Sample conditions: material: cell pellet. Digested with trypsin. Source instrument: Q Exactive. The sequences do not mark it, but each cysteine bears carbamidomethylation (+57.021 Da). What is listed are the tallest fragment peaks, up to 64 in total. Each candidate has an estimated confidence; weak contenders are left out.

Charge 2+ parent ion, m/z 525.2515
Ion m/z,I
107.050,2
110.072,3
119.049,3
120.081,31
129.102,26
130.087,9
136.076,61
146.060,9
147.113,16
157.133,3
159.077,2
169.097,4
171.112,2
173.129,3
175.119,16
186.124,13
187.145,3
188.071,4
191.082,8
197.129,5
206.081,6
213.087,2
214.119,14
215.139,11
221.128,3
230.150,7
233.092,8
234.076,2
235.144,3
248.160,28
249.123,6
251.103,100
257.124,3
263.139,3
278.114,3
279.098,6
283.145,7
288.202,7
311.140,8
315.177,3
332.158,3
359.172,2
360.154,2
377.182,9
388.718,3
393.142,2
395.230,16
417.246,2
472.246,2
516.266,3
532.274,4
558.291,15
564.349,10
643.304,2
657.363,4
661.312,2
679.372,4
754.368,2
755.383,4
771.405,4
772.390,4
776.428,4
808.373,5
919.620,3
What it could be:
* DYNVYFTK	99%
PTMs: none
Formula: C50H68N10O15
Error: +1.8 ppm
Bond coverage: 6 of 7
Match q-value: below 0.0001
Protein match: Selenium metabolism protein YedF (yedF, A0A0B7GUF4)
Order not shown by the fragments: D1-Y2
Fragment assignments:
251.103 a2
136.076 imm(Y)
120.081 imm(F)
248.160 y2
129.102 y1-18
147.113 y1
395.230 y3
558.291 y4
214.119 int NV
186.124 int NV-28
130.087 y1-17
377.182 int YNV
311.140 int YF
283.145 int YF-28
230.150 y2-18
249.123 int FT
279.098 b2
771.405 y6
657.363 y5
263.139 int VY
278.114 int YN
235.144 int VY-28
221.128 int FT-28
754.368 y6-17
393.142 b3